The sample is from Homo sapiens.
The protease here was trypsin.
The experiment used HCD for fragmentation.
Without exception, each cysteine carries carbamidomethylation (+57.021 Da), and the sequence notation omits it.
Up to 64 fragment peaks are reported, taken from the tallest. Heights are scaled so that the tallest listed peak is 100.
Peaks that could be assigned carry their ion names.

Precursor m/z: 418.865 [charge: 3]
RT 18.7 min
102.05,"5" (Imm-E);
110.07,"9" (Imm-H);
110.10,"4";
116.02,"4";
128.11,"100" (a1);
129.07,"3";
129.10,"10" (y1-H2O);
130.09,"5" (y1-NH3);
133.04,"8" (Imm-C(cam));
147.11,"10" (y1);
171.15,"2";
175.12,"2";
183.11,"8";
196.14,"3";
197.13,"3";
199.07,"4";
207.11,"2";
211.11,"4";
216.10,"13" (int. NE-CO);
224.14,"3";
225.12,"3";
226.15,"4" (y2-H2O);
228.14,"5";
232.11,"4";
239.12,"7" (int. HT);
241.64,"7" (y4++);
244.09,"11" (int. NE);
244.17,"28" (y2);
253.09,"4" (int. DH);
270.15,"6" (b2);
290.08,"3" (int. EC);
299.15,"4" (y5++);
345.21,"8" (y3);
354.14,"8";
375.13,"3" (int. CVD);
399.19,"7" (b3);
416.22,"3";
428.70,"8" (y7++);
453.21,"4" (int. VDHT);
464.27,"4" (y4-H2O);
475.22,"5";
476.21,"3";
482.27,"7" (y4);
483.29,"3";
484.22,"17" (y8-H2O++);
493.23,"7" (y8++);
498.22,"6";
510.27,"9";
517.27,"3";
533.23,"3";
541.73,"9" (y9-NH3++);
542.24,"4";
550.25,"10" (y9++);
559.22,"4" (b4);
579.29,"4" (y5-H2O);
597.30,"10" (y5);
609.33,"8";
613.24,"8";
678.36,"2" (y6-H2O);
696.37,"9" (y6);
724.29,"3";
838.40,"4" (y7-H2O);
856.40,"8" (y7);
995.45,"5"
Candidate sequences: {"(+42.01)-LNECVDHTPK": "very strong, 99%"}
Calculated monoisotopic mass: 1253.5710 Da
Bonds covered: 9 of 9
Protein: Glutathione S-transferase omega-1 (GSTO1, P78417)
Organism: Homo sapiens
Precursor neutral mass: 1253.573 Da